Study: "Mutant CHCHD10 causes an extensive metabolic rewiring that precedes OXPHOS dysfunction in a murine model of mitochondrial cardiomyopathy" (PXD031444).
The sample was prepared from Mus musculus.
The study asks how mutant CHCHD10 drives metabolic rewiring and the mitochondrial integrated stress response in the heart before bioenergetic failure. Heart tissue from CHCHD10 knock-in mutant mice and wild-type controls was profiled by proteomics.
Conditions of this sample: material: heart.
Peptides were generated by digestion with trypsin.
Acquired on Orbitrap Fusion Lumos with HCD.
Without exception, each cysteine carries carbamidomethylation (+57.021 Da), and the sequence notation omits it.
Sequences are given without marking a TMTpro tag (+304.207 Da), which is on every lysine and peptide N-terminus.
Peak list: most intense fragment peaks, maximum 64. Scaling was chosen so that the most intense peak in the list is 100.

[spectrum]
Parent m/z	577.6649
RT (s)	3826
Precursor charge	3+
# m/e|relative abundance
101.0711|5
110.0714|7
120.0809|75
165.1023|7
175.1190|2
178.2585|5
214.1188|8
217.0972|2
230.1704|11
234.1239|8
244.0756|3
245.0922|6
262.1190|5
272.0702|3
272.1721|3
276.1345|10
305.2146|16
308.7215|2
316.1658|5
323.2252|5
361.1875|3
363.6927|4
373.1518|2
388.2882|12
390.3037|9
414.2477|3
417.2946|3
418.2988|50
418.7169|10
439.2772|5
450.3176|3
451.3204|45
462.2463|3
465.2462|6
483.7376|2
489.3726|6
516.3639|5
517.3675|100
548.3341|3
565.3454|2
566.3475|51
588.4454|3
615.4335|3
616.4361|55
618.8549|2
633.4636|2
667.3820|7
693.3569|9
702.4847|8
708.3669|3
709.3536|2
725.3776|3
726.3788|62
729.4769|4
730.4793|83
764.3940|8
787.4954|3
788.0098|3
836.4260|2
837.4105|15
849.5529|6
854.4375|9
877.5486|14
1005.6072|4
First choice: LVVNFQCDK (prob. 99%)
Modified residues: only the fixed ones | Elemental formula: C65[13C]14H129N15[15N]4O21S | Calculated monoisotopic mass: 1729.9682 Da | Share of listed intensity explained: 82% | Source protein: Protein-glutamine gamma-glutamyltransferase 2 (Tgm2, P21981) | Protein positions: 663-671 | Measured neutral mass: 1729.973 Da
Annotation: y1 +K = 451.32 | y2 +D = 566.35 | y3 +C = 726.38 | y3(2+) = 363.69 | y4 +Q = 854.44 | b1 +L = 418.30 | b2 +V = 517.37 | b3 +V = 616.44 | b4 +N = 730.48 | b5 +F = 877.55 | b6 +Q = 1005.61 | y2-18 = 548.33 | y3-18 = 708.37 | y3-17 = 709.35 | y4-18 = 836.43 | y4-17 = 837.41 | y4-18(2+) = 418.72 | a1 = 390.30 | a2 = 489.37 | a3 = 588.45 | a4 = 702.48 | a5 = 849.55 | int VN = 214.12 | int NF-28 = 234.12 | int NF = 262.12 | int FQ = 276.13 | int VNF = 361.19 | imm(Q) = 101.07 | imm(F) = 120.08 | intact tag = 305.21